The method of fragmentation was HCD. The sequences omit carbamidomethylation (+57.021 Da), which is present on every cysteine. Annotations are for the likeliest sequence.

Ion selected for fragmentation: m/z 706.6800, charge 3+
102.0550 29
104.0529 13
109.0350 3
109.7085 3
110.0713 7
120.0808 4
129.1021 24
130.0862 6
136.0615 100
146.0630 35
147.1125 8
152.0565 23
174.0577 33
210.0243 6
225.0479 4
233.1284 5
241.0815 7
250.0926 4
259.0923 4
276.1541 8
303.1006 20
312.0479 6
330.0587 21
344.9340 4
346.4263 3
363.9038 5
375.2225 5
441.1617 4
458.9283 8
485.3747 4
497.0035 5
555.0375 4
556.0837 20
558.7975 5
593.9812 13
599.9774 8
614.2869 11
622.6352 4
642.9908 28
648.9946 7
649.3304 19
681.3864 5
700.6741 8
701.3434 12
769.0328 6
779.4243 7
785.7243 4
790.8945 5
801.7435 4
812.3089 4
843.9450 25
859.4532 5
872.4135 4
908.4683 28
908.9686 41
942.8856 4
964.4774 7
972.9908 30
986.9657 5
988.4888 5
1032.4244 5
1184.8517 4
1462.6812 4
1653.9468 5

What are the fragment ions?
{"y_1 +K": 147.1125, "y_2 +E": 276.1541, "y_3 +V": 375.2225, "y_7": 859.4532, "y_8 +E": 988.4888, "y_9++ +K": 558.7975, "y_13++": 779.4243, "y_14++ +E": 843.9450, "y_15++ +E": 908.4683, "y_16++ +E": 972.9908, "y_16+++": 648.9946, "b_1 +[Acetyl]-M": 174.0577, "b_2 +E": 303.1006, "b_14++": 872.4135, "y_1-H2O": 129.1021, "y_1-NH3": 130.0862, "y_16-NH3++": 964.4774, "a_1": 146.0630, "prec-H2O+++": 700.6741, "immonium E": 102.0550, "immonium M": 104.0529, "y_15++ isotope": 908.9686}

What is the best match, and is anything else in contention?
[Acetyl]-MEEEAEKLKELQNEVEK
Confidence: 0.99